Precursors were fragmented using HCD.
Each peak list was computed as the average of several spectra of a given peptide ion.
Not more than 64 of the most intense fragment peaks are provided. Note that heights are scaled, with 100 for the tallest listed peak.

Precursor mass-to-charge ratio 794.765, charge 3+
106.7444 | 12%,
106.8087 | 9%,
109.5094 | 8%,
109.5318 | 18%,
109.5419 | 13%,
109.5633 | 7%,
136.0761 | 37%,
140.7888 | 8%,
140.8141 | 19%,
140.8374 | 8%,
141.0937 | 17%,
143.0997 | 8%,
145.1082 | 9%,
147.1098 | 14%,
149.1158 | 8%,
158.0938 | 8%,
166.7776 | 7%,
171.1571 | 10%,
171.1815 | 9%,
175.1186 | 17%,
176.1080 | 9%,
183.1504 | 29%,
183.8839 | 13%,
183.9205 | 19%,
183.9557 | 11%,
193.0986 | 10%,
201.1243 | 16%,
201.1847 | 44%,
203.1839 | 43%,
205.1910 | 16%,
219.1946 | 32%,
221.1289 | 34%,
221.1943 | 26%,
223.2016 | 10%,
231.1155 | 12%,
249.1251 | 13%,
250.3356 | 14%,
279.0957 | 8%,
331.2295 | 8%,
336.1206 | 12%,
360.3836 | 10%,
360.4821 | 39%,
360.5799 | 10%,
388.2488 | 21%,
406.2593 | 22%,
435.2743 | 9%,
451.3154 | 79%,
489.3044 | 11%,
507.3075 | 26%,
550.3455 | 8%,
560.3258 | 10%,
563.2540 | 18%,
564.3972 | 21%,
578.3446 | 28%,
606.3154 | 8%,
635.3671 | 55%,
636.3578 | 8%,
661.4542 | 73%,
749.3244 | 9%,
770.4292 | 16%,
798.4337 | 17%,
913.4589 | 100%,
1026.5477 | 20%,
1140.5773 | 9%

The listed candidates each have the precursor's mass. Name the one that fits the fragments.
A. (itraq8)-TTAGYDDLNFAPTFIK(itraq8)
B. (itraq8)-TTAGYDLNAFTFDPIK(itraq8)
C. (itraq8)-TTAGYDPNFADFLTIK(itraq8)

B, that is, (itraq8)-TTAGYDLNAFTFDPIK(itraq8).

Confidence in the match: high, 99%
Fragment annotation: imm Y (136.08); int. FT-CO (221.13); int. FT-H2O (231.12); int. FT (249.13); int. YD (279.10); y3^2+ (331.23); int. GYD (336.12); b1 (406.26); y1 (451.32); b2-H2O (489.30); b2 (507.31); a3 (550.35); b3-H2O (560.33); y2 (564.40); b3 (578.34); b4 (635.37); y3 (661.45); a5 (770.43); b5 (798.43); b6 (913.46); b7 (1026.55); b8 (1140.58)